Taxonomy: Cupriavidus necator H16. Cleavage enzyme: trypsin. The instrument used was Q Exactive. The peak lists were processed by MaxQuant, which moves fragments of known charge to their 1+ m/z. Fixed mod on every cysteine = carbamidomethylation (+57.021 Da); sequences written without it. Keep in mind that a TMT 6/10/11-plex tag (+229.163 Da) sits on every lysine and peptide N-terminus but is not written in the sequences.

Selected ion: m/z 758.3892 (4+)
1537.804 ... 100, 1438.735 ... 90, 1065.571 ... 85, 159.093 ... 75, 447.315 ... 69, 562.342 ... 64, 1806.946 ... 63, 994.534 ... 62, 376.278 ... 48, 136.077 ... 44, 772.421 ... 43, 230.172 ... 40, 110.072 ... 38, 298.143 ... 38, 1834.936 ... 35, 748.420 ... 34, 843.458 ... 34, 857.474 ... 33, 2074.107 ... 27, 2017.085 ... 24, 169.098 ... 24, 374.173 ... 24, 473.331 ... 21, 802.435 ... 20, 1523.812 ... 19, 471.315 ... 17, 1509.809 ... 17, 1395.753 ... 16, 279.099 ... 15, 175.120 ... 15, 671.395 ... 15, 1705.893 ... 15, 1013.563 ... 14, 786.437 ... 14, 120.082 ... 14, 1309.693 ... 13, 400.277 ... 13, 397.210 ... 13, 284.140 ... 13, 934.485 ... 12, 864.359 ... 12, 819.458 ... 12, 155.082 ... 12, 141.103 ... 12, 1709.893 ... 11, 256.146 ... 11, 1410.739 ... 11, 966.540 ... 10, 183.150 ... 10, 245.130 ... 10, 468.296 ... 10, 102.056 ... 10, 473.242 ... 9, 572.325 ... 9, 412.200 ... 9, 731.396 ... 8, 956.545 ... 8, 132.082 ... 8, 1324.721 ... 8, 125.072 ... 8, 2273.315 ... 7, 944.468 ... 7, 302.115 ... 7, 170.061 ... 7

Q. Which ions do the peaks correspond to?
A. y1 376.278; y2 447.315; y3 562.342; y4 748.420; y5 819.458; y6 934.485; b5 786.437; b6 857.474; b7 994.534; b8 1065.571; b10 1309.693; b11 1438.735; b12 1537.804; b14 1705.893; b15 1834.936; y4-NH3 731.396; y5-NH3 802.435; a7 966.540; a11 1410.739; a12 1509.809; a15 1806.946; int. AP-CO 141.103; int. AP 169.098; int. PF 245.130; int. YD 279.099; int. PAE 298.143; int. WD 302.115; int. PFE 374.173; int. EVPA 397.210; int. PFEV 473.242; immonium E 102.056; immonium H 110.072; immonium F 120.082; immonium Y 136.077; immonium W 159.093; whole tag 230.172

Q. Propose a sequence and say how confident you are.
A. EALGWAHAPFEVPAEVYDAWDAK (0.99)